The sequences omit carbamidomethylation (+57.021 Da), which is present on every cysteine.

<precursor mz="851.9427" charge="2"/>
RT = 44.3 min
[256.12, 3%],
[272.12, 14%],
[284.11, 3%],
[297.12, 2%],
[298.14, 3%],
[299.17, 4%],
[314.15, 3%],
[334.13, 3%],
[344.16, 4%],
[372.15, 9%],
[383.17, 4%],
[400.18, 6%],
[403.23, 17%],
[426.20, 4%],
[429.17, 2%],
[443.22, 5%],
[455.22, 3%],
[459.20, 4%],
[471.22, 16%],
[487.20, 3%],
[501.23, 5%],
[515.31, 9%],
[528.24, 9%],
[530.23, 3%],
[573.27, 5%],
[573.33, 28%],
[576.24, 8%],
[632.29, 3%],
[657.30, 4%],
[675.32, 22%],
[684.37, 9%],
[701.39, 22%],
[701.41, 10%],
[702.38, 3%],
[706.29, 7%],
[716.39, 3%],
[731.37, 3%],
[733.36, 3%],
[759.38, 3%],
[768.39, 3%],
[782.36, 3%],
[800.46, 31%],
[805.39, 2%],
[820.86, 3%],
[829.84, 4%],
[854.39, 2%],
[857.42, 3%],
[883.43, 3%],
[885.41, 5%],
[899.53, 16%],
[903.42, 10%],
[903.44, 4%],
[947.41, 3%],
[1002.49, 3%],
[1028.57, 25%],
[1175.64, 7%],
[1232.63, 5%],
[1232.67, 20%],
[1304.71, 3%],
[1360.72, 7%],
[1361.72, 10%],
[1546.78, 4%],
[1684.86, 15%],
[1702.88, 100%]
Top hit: VGDAGAGFEVVQGILDR, 99%
Modifications: none | Chemical formula: C74H119N21O25 | Theoretical neutral mass: 1701.8686 Da | Bond coverage: 12 of 16 | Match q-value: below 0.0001 | Protein: Acyl-CoA dehydrogenase, short-chain specific (CCNA_02564, A0A0H3CA38) | Residues: 212-228 | Taxon: Caulobacter vibrioides | Neutral mass: 1701.871 Da
Assigned peaks:
[256.12, 3%] "?",
[272.12, 14%] "b3+",
[284.11, 3%] "?",
[297.12, 2%] "?",
[298.14, 3%] "?",
[299.17, 4%] "?",
[314.15, 3%] "?",
[334.13, 3%] "?",
[344.16, 4%] "?",
[372.15, 9%] "?",
[383.17, 4%] "?",
[400.18, 6%] "b5+",
[403.23, 17%] "y3+",
[426.20, 4%] "?",
[429.17, 2%] "?",
[443.22, 5%] "a6+",
[455.22, 3%] "?",
[459.20, 4%] "?",
[471.22, 16%] "b6+",
[487.20, 3%] "?",
[501.23, 5%] "?",
[515.31, 9%] "?",
[528.24, 9%] "b7+",
[530.23, 3%] "?",
[573.27, 5%] "?",
[573.33, 28%] "y5+",
[576.24, 8%] "?",
[632.29, 3%] "?",
[657.30, 4%] "b8-H2O+",
[675.32, 22%] "b8+",
[684.37, 9%] "y6-NH3+",
[701.39, 22%] "y6+",
[701.41, 10%] "?",
[702.38, 3%] "?",
[706.29, 7%] "?",
[716.39, 3%] "y14++",
[731.37, 3%] "?",
[733.36, 3%] "?",
[759.38, 3%] "?",
[768.39, 3%] "?",
[782.36, 3%] "?",
[800.46, 31%] "y7+",
[805.39, 2%] "?",
[820.86, 3%] "?",
[829.84, 4%] "?",
[854.39, 2%] "?",
[857.42, 3%] "?",
[883.43, 3%] "?",
[885.41, 5%] "b10-H2O+",
[899.53, 16%] "y8+",
[903.42, 10%] "b10+",
[903.44, 4%] "?",
[947.41, 3%] "?",
[1002.49, 3%] "b11+",
[1028.57, 25%] "y9+",
[1175.64, 7%] "y10+",
[1232.63, 5%] "?",
[1232.67, 20%] "y11+",
[1304.71, 3%] "?",
[1360.72, 7%] "y13+",
[1361.72, 10%] "y13+ iso1",
[1546.78, 4%] "y15+",
[1684.86, 15%] "?",
[1702.88, 100%] "prec+"

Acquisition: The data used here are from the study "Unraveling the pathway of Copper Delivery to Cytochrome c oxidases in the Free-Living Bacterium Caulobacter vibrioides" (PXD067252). The sample material stems from Caulobacter vibrioides NA1000. Recorded for this sample: strain: NA1000; material: whole cells. Protease for the digest: trypsin. Spectra from timsTOF Pro.